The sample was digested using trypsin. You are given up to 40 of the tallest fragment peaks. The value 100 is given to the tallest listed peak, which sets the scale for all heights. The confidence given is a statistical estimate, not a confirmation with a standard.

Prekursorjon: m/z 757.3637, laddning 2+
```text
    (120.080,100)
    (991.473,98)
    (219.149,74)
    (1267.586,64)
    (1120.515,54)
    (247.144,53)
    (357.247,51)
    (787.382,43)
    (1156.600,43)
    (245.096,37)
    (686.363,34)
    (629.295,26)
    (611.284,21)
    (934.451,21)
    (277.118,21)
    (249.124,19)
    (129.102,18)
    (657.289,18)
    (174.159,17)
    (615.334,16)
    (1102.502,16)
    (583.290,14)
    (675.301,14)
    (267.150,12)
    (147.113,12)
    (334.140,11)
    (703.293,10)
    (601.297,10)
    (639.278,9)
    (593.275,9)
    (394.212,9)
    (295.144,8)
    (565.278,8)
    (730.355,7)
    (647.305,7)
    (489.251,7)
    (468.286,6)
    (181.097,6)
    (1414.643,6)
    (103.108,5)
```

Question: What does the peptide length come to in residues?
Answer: Its length is 13 residues.

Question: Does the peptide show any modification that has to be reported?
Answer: No, none.

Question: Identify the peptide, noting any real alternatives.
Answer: VFFEGFGDEEPLK
Reliability: high
Also possible: VFFEGFGDEEPIK (very low)
Leucine and isoleucine cannot be told apart here.

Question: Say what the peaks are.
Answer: 120.080 is immonium F | 129.102 is y1-H2O | 147.113 is y1 | 219.149 is a2 | 247.144 is b2 | 249.124 is internal FE-CO | 267.150 is internal FF-CO | 277.118 is internal FE | 295.144 is internal FF | 334.140 is internal FEG | 357.247 is y3 | 394.212 is b3 | 468.286 is y4-H2O | 615.334 is y5 | 730.355 is y6 | 787.382 is y7 | 934.451 is y8 | 991.473 is y9 | 1102.502 is y10-H2O | 1120.515 is y10 | 1267.586 is y11 | 1414.643 is y12

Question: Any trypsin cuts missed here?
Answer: Missed sites: 0.